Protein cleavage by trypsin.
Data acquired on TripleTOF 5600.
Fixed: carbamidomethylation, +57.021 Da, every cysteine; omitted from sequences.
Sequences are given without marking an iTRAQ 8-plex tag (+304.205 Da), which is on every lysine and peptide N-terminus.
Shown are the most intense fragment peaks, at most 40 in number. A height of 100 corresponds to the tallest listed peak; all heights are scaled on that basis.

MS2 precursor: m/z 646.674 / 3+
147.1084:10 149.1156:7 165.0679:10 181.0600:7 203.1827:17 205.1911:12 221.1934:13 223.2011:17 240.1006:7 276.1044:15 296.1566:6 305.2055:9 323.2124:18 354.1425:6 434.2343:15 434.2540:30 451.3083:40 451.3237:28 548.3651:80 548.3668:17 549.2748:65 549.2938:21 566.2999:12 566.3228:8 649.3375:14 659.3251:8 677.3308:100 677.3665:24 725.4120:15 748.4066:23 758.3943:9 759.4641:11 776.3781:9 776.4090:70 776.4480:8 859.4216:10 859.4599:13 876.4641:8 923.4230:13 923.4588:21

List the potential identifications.
EDQVM[+15.9949]QQNPPK
Probability: 0.99

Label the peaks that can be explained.
y(1) +K 451.3237 | y(2) +P 548.3668 | y(3)++ +P 323.2124 | y(4) +N 759.4641 | b(1) +E 434.2540 | b(2) +D 549.2748 | b(3) +Q 677.3308 | b(4) +V 776.4090 | b(5) +M[+15.9949] 923.4588 | b(3)-H2O 659.3251 | b(4)-H2O 758.3943 | a(3) 649.3375 | a(4) 748.4066

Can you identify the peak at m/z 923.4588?
At m/z 923.4588 the ion is b(5), which denotes the first 5 residues (EDQVM), charge 1+.

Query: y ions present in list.
y1, y2, y3 and y4.

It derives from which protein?
Myosin-7 (MYH7, A0ABI7YM36), residues 73 to 83.